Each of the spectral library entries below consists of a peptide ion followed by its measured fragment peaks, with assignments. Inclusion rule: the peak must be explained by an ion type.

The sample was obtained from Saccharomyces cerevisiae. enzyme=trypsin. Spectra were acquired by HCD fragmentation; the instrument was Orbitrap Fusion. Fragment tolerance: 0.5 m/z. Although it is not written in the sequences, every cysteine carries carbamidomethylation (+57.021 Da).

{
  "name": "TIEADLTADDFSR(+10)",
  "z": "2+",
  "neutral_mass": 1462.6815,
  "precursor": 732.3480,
  "ions": [[120.0, 45, "imm(F)"], [185.2, 72, "y1"], [187.1, 999, "a2"], [215.1, 395, "b2"], [272.1, 44, "y2"], [316.1, 103, "a3"], [344.2, 136, "b3"], [411.2, 40, "y7 2+"], [415.2, 46, "b4"], [419.2, 111, "y3"], [512.2, 69, "b5-H2O"], [530.3, 53, "b5"], [534.2, 104, "y4"], [649.2, 106, "y5"], [720.4, 240, "y6"], [721.3, 58, "y6 M+1"], [821.3, 374, "y7"], [822.3, 161, "y7 M+1"], [934.4, 209, "y8"], [935.4, 91, "y8 M+1"], [1032.4, 74, "y9-NH3"], [1049.5, 230, "y9"], [1050.4, 119, "y9 M+1"], [1120.5, 208, "y10"], [1121.4, 98, "y10 M+1"], [1249.5, 66, "y11"]]
}
Match confidence: 99%

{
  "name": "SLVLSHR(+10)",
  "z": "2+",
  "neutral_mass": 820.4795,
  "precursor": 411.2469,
  "ions": [[173.1, 999, "a2"], [183.1, 46, "b2-H2O"], [185.1, 471, "y1"], [201.1, 467, "b2"], [261.8, 90, "y4 2+"], [300.1, 69, "b3"], [304.1, 79, "y2-H2O"], [311.3, 168, "y5 2+"], [322.2, 84, "y2"], [409.2, 334, "y3"], [504.2, 78, "y4-H2O"], [522.2, 590, "y4"], [523.2, 164, "y4 M+1"], [603.3, 51, "y5-H2O"], [621.3, 598, "y5"], [622.4, 191, "y5 M+1"]]
}
Match confidence: 99%

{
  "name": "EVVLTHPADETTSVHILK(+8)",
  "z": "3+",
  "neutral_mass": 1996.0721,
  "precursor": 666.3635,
  "ions": [[155.1, 200, "y1"], [201.1, 934, "a2"], [211.1, 264, "b2-H2O"], [229.0, 383, "b2"], [268.2, 151, "y2"], [310.1, 212, "b3-H2O"], [328.1, 141, "b3"], [381.3, 134, "y3"], [403.3, 163, "y7 2+"], [518.3, 208, "y4"], [617.4, 137, "y5"], [660.1, 549, "y12 2+"], [704.4, 258, "y6"], [728.6, 297, "y13 2+"], [779.0, 256, "y14 2+"], [805.5, 254, "y7"], [835.7, 498, "y15 2+"], [885.1, 999, "y16 2+"], [1073.5, 125, "b10-H2O"]]
}
Match confidence: 99%

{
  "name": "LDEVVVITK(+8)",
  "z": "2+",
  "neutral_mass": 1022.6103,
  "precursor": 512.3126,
  "ions": [[137.1, 250, "y1-H2O"], [155.1, 226, "y1"], [201.1, 761, "a2"], [211.2, 132, "b2-H2O"], [229.1, 999, "b2"], [238.2, 73, "y2-H2O"], [256.2, 422, "y2"], [284.2, 86, "y5 2+"], [358.1, 432, "b3"], [359.1, 97, "b3 M+1"], [369.2, 462, "y3"], [370.2, 66, "y3 M+1"], [429.3, 73, "a4"], [457.2, 87, "b4"], [468.3, 397, "y4"], [469.3, 108, "y4 M+1"], [556.3, 67, "b5"], [567.4, 659, "y5"], [568.4, 201, "y5 M+1"], [655.3, 63, "b6"], [666.4, 457, "y6"], [777.5, 104, "y7-H2O"], [795.5, 793, "y7"], [796.4, 475, "y7 M+1"], [892.5, 67, "y8-H2O"], [910.5, 716, "y8"], [911.5, 465, "y8 M+1"]]
}
Match confidence: 99%